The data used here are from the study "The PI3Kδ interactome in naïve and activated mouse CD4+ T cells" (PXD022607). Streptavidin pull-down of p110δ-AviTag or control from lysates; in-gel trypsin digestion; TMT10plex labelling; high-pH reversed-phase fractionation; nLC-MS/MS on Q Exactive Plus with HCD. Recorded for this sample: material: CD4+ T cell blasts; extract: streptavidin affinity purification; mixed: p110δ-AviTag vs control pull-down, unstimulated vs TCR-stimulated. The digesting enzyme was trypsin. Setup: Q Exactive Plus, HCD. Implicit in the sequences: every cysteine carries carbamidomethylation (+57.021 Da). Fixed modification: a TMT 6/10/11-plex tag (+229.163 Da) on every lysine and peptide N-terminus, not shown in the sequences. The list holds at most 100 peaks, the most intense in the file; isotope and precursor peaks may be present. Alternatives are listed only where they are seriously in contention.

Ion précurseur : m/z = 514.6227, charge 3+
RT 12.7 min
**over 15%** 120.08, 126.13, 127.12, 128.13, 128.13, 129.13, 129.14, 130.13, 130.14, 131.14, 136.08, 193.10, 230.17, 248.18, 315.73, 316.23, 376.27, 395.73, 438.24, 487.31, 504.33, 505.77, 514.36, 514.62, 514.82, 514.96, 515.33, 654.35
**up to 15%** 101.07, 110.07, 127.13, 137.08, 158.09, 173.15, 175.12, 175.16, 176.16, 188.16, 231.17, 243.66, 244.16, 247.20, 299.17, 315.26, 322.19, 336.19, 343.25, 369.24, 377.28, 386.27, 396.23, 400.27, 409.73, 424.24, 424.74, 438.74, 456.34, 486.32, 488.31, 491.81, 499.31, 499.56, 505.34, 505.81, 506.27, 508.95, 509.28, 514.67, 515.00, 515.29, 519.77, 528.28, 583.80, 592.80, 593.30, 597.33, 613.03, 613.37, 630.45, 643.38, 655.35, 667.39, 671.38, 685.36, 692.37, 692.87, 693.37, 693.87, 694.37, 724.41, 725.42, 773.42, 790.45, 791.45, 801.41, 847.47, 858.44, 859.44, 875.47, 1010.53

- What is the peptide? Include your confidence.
  RGGGGGFGYQK 99%

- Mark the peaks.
  imm(Q) 101.07
imm(F) 120.08
reporter 126.13
reporter 127.12
reporter 127.13
reporter 128.13
reporter 128.13
reporter 129.13
reporter 129.14
reporter 130.13
reporter 130.14
reporter 131.14
imm(Y) 136.08
imm(Y) 13C 137.08
intact tag 230.17
intact tag 13C 231.17
y_2-NH3++ 244.16
b_5-NH3++ 299.17
b_6++ 336.19
y_1 376.27
y_1 13C 377.28
b_1 386.27
b_7++ 409.73
b_8++ 438.24
b_8++ 13C 438.74
y_2-H2O 486.32
y_2-NH3 487.31
y_2-NH3 13C 488.31
y_2 504.33
y_2 13C 505.34
precursor-NH3+++ 508.95
precursor-NH3+++ 13C 509.28
precursor+++ 514.62
precursor+++ 13C 514.96
precursor+++ 13C2 515.29
b_9++ 519.77
b_10++ 583.80
b_5-NH3 597.33
a_6 643.38
b_6-NH3 654.35
b_6-NH3 13C 655.35
y_3 667.39
b_6 671.38
y_4 724.41
y_4 13C 725.42
b_7-NH3 801.41
a_8 847.47
b_8-NH3 858.44
b_8-NH3 13C 859.44
b_8 875.47

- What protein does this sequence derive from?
  ATP-dependent RNA helicase DDX18 (Ddx18, Q8K363), residues 625 to 635.

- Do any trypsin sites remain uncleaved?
  The sequence shows 1: after R1.

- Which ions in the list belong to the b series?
  b1, b6, b7, b8, b9 and b10.

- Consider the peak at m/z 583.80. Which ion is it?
  The ion at m/z 583.80 is b_10++, corresponding to the first 10 residues (RGGGGGFGYQ), charge 2+.